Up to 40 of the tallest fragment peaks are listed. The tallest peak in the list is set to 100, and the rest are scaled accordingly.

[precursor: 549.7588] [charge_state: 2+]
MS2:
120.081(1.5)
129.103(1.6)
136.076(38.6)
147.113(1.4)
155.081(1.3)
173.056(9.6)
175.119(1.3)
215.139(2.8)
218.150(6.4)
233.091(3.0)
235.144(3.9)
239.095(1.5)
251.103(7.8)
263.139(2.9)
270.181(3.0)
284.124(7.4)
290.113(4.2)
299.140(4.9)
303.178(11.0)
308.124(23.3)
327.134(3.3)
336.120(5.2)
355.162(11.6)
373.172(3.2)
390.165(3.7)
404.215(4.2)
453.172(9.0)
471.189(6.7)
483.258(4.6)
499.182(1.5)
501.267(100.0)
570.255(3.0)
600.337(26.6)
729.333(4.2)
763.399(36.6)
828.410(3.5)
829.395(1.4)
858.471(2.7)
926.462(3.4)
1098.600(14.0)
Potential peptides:
1. GN[Deamidated]YYVPGEAK, probability 98%
Modified residues: deamidation on N2 | Molecular formula: C50H71N11O17 | Precursor mass error: +0.1 ppm | Share of listed intensity explained: 79% | Bond coverage: 7 of 9 | Measured neutral mass: 1097.503 Da
What each peak is: 147.113: y1, 218.150: y2, 404.215: y4, 501.267: y5, 600.337: y6, 763.399: y7, 926.462: y8, 173.056: b2, 336.120: b3, 499.182: b4, 129.103: y1-H2O, 483.258: y5-H2O, 308.124: a3, 471.189: a4, 155.081: int. PG, 235.144: int. YV-CO, 263.139: int. YV, 284.124: int. PGE, 299.140: int. YY-CO, 327.134: int. YY, 355.162: int. PGEA, 136.076: Imm-Y

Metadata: Species in the dataset: Spodoptera frugiperda and Trichoplusia ni. Sample details: strain: High Five; material: cells; extract: tryptic peptides, high pH reversed-phase prefractionated; method: MaxQuant Andromeda peak list, HCD FTMS. For digestion, trypsin was used. Fragments with a clear isotope pattern were recalculated as singly charged ions.